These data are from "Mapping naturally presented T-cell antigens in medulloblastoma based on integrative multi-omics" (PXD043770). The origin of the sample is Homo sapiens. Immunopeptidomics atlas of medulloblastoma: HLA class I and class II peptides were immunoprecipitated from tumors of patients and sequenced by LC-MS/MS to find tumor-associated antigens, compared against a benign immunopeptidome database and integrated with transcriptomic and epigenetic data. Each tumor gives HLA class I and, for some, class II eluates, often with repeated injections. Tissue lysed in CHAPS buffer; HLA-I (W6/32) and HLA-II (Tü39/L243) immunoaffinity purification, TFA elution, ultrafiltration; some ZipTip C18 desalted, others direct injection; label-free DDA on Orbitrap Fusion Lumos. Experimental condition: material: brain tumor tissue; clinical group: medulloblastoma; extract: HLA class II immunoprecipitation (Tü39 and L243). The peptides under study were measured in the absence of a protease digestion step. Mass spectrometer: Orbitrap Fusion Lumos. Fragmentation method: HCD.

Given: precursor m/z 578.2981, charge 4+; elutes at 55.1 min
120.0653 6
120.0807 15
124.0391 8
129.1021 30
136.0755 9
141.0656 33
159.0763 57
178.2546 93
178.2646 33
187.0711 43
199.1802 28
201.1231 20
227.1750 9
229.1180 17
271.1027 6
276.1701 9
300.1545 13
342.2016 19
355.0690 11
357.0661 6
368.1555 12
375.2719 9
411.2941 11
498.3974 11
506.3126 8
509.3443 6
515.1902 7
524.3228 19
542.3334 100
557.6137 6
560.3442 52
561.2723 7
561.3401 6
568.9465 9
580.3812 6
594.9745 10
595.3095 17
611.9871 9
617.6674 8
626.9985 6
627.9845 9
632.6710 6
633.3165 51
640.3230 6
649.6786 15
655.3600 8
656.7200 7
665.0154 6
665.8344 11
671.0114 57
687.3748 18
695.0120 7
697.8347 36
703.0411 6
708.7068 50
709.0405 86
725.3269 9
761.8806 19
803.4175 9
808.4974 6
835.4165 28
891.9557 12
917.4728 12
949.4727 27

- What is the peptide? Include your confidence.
  GEIIDIFKPVRKHFDM(+15.99)PHD
Confidence: firm

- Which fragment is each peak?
  - F immonium, 120.0807
- a2, 159.0763
- b2, 187.0711
- y2, 271.1027
- b3, 300.1545
- int. IID, 342.2016
- y3, 368.1555
- y4, 515.1902
- y14+++, 594.9745
- y14+++ iso1, 595.3095
- y15+++, 633.3165
- y11-CH4SO++, 665.8344
- y16+++, 671.0114
- y11++, 697.8347
- y17+++, 708.7068
- y17+++ iso1, 709.0405
- y12++, 761.8806
- y13-CH4SO++, 803.4175
- y13++, 835.4165
- y14++, 891.9557
- y15-CH4SO++, 917.4728
- y15++, 949.4727

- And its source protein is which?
  Peptidyl-glycine alpha-amidating monooxygenase (PAM, P19021), residues 766 to 784.

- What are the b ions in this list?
  b2 and b3.